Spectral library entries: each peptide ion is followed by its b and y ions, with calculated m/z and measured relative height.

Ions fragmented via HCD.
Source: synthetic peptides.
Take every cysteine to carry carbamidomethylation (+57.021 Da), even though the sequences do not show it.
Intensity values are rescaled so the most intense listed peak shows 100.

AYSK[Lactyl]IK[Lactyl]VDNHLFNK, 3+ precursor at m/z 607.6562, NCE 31
mass:131.081; y:25; id:y2++
mass:147.113; y:99; id:y1
mass:235.108; y:100; id:b2
mass:261.156; y:72; id:y2
mass:261.158; y:72; id:y4++
mass:329.687; y:4; id:y5++
mass:386.709; y:34; id:y6++
mass:408.224; y:69; id:y3
mass:444.222; y:24; id:y7++
mass:493.756; y:17; id:y8++
mass:521.308; y:32; id:y4
mass:522.256; y:11; id:b4
mass:582.301; y:26; id:b9++
mass:593.814; y:48; id:y9++
mass:650.356; y:82; id:y10++
mass:658.367; y:25; id:y5
mass:750.414; y:60; id:y11++
mass:772.410; y:40; id:y6
mass:793.930; y:19; id:y12++
mass:875.462; y:7; id:y13++
mass:887.437; y:36; id:y7
mass:986.505; y:23; id:y8
mass:1186.621; y:83; id:y9
mass:1299.706; y:19; id:y10

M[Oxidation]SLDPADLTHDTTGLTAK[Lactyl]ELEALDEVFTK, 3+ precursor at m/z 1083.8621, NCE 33
mass:147.113; y:29; id:y1
mass:235.075; y:96; id:b2
mass:248.160; y:53; id:y2
mass:348.159; y:64; id:b3
mass:395.229; y:100; id:y3
mass:426.229; y:6; id:y7++
mass:463.186; y:78; id:b4
mass:494.297; y:47; id:y4
mass:623.340; y:34; id:y5
mass:736.322; y:8; id:b14++
mass:738.367; y:60; id:y6
mass:792.864; y:9; id:b15++
mass:851.451; y:49; id:y7
mass:859.387; y:8; id:b8
mass:922.488; y:82; id:y8
mass:1043.486; y:8; id:b19++
mass:1051.531; y:74; id:y9
mass:1164.615; y:80; id:y10
mass:1196.100; y:5; id:y21++
mass:1256.610; y:6; id:b23++
mass:1293.657; y:65; id:y11
mass:1313.568; y:6; id:b12
mass:1394.200; y:10; id:y25++
mass:1493.773; y:34; id:y12
mass:1564.810; y:19; id:y13
mass:1584.721; y:11; id:b15
mass:1665.858; y:17; id:y14
mass:1756.806; y:13; id:b17

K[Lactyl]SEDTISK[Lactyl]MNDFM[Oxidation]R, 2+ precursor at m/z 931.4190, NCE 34
mass:175.119; y:63; id:y1
mass:288.155; y:77; id:b2
mass:322.154; y:9; id:y2
mass:417.198; y:42; id:b3
mass:469.223; y:29; id:y3
mass:532.225; y:31; id:b4
mass:584.250; y:9; id:y4
mass:633.273; y:11; id:b5
mass:698.293; y:25; id:y5
mass:829.333; y:48; id:y6
mass:1029.449; y:30; id:y7
mass:1116.481; y:100; id:y8
mass:1229.565; y:24; id:y9
mass:1330.613; y:20; id:y10
mass:1445.640; y:18; id:y11
mass:1574.682; y:12; id:y12
mass:1661.715; y:10; id:y13

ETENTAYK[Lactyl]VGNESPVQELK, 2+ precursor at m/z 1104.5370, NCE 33
mass:147.113; y:12; id:y1
mass:231.098; y:7; id:b2
mass:260.197; y:12; id:y2
mass:389.239; y:6; id:y3
mass:474.183; y:5; id:b4
mass:517.298; y:22; id:y4
mass:575.231; y:7; id:b5
mass:646.268; y:9; id:b6
mass:713.419; y:67; id:y6
mass:800.451; y:33; id:y7
mass:809.331; y:5; id:b7
mass:929.494; y:12; id:y8
mass:1043.537; y:17; id:y9
mass:1100.558; y:100; id:y10
mass:1199.627; y:66; id:y11
mass:1399.743; y:33; id:y12
mass:1562.806; y:26; id:y13
mass:1633.843; y:9; id:y14

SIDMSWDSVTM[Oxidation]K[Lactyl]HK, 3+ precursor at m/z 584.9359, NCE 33
mass:147.113; y:100; id:y1
mass:201.123; y:79; id:b2
mass:284.172; y:11; id:y2
mass:316.150; y:27; id:b3
mass:459.739; y:5; id:y7++
mass:484.288; y:15; id:y3
mass:517.253; y:8; id:y8++
mass:610.292; y:14; id:y9++
mass:631.323; y:15; id:y4
mass:653.808; y:30; id:y10++
mass:719.329; y:6; id:y11++
mass:732.371; y:47; id:y5
mass:776.842; y:17; id:y12++
mass:831.439; y:15; id:y6
mass:918.471; y:39; id:y7
mass:1033.498; y:52; id:y8
mass:1219.578; y:13; id:y9
mass:1306.610; y:13; id:y10

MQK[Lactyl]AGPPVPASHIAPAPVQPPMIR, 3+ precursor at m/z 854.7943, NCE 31
mass:175.119; y:42; id:y1
mass:210.125; y:3; id:y3++
mass:260.106; y:40; id:b2
mass:288.203; y:7; id:y2
mass:460.222; y:74; id:b3
mass:469.268; y:11; id:y8++
mass:504.787; y:3; id:y9++
mass:516.296; y:5; id:y4
mass:553.313; y:13; id:y10++
mass:588.281; y:9; id:b5
mass:613.349; y:27; id:y5
mass:637.322; y:4; id:b12++
mass:645.374; y:1; id:y12++
mass:693.864; y:2; id:b13++
mass:729.382; y:5; id:b14++
mass:741.408; y:8; id:y6
mass:757.419; y:1; id:y14++
mass:782.387; y:3; id:b7
mass:813.427; y:4; id:b16++
mass:841.464; y:23; id:y16++
mass:861.953; y:3; id:b17++
mass:881.455; y:2; id:b8
mass:937.529; y:23; id:y8
mass:939.525; y:1; id:y18++
mass:975.517; y:1; id:b19++
mass:978.508; y:1; id:b9
mass:988.051; y:100; id:y19++
mass:1008.566; y:1; id:y9
mass:1016.562; y:53; id:y20++
mass:1049.545; y:3; id:b10
mass:1052.080; y:18; id:y21++
mass:1072.570; y:2; id:b21++
mass:1105.619; y:74; id:y10
mass:1152.138; y:36; id:y22++
mass:1176.656; y:38; id:y11
mass:1194.632; y:2; id:b23++
mass:1289.740; y:6; id:y12
mass:1386.720; y:3; id:b13
mass:1426.799; y:4; id:y13
mass:1513.831; y:2; id:y14
mass:1625.847; y:2; id:b16
mass:1681.921; y:9; id:y16